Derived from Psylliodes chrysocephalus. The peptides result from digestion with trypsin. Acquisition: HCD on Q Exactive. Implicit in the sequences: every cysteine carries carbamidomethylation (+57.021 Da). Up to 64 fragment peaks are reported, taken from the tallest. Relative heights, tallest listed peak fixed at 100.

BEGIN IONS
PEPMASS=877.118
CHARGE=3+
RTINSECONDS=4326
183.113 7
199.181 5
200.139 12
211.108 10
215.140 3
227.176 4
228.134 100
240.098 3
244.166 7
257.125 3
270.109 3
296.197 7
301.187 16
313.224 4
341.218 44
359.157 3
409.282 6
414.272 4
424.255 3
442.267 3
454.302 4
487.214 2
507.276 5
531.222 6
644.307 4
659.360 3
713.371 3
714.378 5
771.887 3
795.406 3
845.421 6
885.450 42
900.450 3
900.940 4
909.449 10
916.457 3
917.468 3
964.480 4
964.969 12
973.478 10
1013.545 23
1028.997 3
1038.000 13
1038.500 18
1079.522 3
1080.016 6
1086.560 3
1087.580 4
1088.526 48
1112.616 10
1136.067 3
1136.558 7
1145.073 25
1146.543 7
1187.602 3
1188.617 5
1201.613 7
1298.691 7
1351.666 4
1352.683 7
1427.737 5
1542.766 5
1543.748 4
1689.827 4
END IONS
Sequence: LNILTEQQFDEWVKPENMLGPK
Assignment confidence: high
Elemental formula: C119H185N29O36S
Intensity explained: 86%
Backbone bonds with an ion: 17 of 21
Source protein: fumarate hydratase (PSYICH_LOCUS5614, A0A9P0GC51)
Position in protein: 481-502
Order not fixed by the main ion series: L1-N2, P15-E16, N17-M18, P21-K22
Marked peaks: 199.181: int. IL-CO | 200.139: a2 | 211.108: b2-NH3 | 215.140: int. LT | 227.176: int. IL | 228.134: b2 | 244.166: y2 | 257.125: int. QQ | 301.187: y3 | 313.224: a3 | 341.218: b3 | 359.157: int. TEQ | 414.272: y4 | 442.267: int. NILT | 454.302: b4 | 487.214: int. TEQQ | 507.276: y9++ | 659.360: y6 | 714.378: y12++ | 771.887: y13++ | 845.421: y14++ | 885.450: y8 | 900.450: y15-H2O++ | 900.940: y15-NH3++ | 909.449: y15++ | 964.480: y16-H2O++ | 964.969: y16-NH3++ | 973.478: y16++ | 1013.545: y9 | 1028.997: y17-H2O++ | 1038.000: y17++ | 1038.500: y17++ iso1 | 1079.522: y18-H2O++ | 1080.016: y18-NH3++ | 1087.580: b9 | 1088.526: y18++ | 1112.616: y10 | 1136.067: y19-H2O++ | 1136.558: y19-NH3++ | 1145.073: y19++ | 1201.613: y20++ | 1298.691: y11 | 1427.737: y12 | 1542.766: y13 | 1689.827: y14